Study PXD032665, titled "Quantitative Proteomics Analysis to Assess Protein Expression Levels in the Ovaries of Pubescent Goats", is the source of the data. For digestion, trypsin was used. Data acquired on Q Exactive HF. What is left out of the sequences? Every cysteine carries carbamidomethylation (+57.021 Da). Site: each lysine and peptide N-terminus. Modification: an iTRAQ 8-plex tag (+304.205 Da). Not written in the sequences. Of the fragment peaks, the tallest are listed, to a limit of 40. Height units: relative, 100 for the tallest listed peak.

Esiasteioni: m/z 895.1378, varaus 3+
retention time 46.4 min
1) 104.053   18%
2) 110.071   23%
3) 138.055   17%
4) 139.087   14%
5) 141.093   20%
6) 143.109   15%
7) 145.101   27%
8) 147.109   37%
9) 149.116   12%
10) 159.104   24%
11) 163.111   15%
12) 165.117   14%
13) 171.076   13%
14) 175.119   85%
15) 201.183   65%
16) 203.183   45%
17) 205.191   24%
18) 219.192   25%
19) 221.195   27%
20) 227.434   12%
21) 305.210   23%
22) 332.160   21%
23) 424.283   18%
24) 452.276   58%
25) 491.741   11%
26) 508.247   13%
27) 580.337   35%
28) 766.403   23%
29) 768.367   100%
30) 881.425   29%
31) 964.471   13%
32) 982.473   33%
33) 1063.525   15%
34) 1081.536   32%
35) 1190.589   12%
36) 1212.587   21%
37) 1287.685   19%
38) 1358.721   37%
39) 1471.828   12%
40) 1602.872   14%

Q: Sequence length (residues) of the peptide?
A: Its length is 18 residues.

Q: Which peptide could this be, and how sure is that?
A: FQGEDTVMIASKPYAFDR
Estimated probability: 99%

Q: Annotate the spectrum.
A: 175.119 (y(1)); 508.247 (y(4)); 768.367 (y(6)); 1287.685 (y(8)); 1358.721 (y(9)); 1471.828 (y(10)); 1602.872 (y(11)); 452.276 (b(1)); 580.337 (b(2)); 766.403 (b(4)); 881.425 (b(5)); 982.473 (b(6)); 1081.536 (b(7)); 1212.587 (b(8)); 964.471 (b(6)-H2O); 1063.525 (b(7)-H2O); 424.283 (a(1)); 332.160 (int(TVM)); 104.053 (imm. M); 305.210 (cleaved tag)

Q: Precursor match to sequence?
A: Error in ppm: -0.8 (calculated m/z 895.1385).